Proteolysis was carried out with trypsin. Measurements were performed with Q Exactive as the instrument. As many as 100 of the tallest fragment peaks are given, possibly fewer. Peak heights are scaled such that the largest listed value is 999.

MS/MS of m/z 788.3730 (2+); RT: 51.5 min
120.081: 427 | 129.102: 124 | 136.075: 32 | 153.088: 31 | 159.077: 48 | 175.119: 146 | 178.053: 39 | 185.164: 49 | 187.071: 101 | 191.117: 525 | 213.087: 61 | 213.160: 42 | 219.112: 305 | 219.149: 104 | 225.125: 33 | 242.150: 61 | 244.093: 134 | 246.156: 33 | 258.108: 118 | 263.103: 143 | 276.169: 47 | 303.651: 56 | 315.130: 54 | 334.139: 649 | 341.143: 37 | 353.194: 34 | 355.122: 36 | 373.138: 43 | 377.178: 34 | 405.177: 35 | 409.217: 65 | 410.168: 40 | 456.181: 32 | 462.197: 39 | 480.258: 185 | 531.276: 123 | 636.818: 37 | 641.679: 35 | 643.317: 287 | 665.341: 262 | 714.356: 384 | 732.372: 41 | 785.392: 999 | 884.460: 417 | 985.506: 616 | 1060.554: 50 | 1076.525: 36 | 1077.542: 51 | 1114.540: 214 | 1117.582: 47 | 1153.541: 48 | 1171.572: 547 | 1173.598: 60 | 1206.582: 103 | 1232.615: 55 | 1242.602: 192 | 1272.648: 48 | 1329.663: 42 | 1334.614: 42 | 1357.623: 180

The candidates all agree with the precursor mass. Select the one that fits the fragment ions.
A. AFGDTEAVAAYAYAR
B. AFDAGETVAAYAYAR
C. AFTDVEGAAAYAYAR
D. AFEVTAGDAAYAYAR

Choice B, AFDAGETVAAYAYAR. Per candidate, the matched b and y ions number 10 for A, 17 for B, 9 for C and 9 for D.

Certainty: secure
Fragment annotation: 785.392 (y7) | 334.139 (b3) | 985.506 (y9) | 1171.572 (y11) | 191.117 (a2) | 120.081 (F immonium) | 884.460 (y8) | 714.356 (y6) | 219.112 (b2) | 643.317 (y5) | 1114.540 (y10) | 1242.602 (y12) | 480.258 (y4) | 1357.623 (y13) | 175.119 (y1) | 263.103 (int(FD)) | 244.093 (int(DAG)) | 258.108 (int(AGE)) | 187.071 (int(DA)) | 409.217 (y3) | 242.150 (int(VAA)) | 159.077 (int(DA-CO)) | 373.138 (int(DAGE)) | 462.197 (b5) | 405.177 (b4) | 246.156 (y2) | 136.075 (Y immonium)